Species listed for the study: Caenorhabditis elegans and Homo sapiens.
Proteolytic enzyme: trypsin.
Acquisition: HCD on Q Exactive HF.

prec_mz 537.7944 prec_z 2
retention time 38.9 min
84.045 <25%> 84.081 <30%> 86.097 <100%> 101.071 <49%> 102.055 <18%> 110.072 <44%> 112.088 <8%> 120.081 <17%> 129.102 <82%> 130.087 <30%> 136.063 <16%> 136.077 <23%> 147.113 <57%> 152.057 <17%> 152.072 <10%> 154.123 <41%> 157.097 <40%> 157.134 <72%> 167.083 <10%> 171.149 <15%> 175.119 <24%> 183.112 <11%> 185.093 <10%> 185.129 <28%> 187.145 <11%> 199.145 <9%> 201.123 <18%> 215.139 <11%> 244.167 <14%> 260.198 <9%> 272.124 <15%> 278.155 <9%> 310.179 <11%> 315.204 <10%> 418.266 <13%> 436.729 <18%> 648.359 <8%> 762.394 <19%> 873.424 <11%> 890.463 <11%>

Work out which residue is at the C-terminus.
It is lysine (K).

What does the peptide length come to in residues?
Residue count: 10.

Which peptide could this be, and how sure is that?
ALQNTESALK [99%]

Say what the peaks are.
84.045 (E-H2O immonium); 84.081 (K-NH3 immonium); 86.097 (L/I immonium); 101.071 (Q immonium); 102.055 (E immonium); 129.102 (y1-H2O); 130.087 (y1-NH3); 147.113 (y1); 157.134 (a2); 185.129 (b2); 260.198 (y2); 418.266 (y4); 436.729 (y8-H2O++); 648.359 (y6); 762.394 (y7); 873.424 (y8-NH3); 890.463 (y8)

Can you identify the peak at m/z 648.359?
m/z 648.359: y6, the last 6 residues (TESALK), charge 1+.